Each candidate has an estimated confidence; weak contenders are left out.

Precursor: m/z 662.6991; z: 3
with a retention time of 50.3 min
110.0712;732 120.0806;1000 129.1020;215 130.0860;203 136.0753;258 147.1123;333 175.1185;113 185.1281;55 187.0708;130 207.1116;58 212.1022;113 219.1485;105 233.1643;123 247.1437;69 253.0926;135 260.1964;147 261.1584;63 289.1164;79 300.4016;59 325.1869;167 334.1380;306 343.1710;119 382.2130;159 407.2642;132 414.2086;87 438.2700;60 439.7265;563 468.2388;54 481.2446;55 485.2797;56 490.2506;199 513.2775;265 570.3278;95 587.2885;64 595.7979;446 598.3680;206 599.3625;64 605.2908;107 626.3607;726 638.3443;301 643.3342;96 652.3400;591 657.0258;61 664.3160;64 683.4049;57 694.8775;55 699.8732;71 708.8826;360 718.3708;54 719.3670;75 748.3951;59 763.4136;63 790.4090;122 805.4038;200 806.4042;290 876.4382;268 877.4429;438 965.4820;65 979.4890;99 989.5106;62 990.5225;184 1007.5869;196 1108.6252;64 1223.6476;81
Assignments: imm. H 110.0712, imm. F 120.0806, y1-H2O 129.1020, y1-NH3 130.0860, imm. Y 136.0753, y1 147.1123, internal-PN 212.1022, internal-FI-CO 233.1643, internal-HD 253.0926, y2 260.1964, internal-FI 261.1584, internal-PNI 325.1869, b3 343.1710, b7++ 382.2130, y3 407.2642, b4 414.2086, internal-PNIL 438.2700, b8++ 439.7265, b9-H2O++ 481.2446, a5 485.2797, b9++ 490.2506, b5 513.2775, y4 570.3278, b11-NH3++ 587.2885, b11++ 595.7979, a6 598.3680, b6 626.3607, b12-H2O++ 643.3342, b12++ 652.3400, parent-NH3+++ 657.0258, y5 683.4049, b13-H2O++ 699.8732, b13++ 708.8826, b7 763.4136, b14++ 790.4090, b9 979.4890, y8 1007.5869
Likeliest peptide: RADAVLHDTPNILYFIK
Chance of being right: 99%
Mods: none
Elemental formula: C92H144N24O25
Error: +1.0 ppm
Order not shown by the fragments: R1-D3, P10-N11
Another precursor seems to contribute: DAFLASLTEAER (2+, m/z 661.83): y1 175.1185, b2 187.0708, b3 334.1380, b6 605.2908, b7 718.3708, y7 805.4038, y8 876.4382

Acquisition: Protein digestion was performed with trypsin. Data were collected on Q Exactive HF.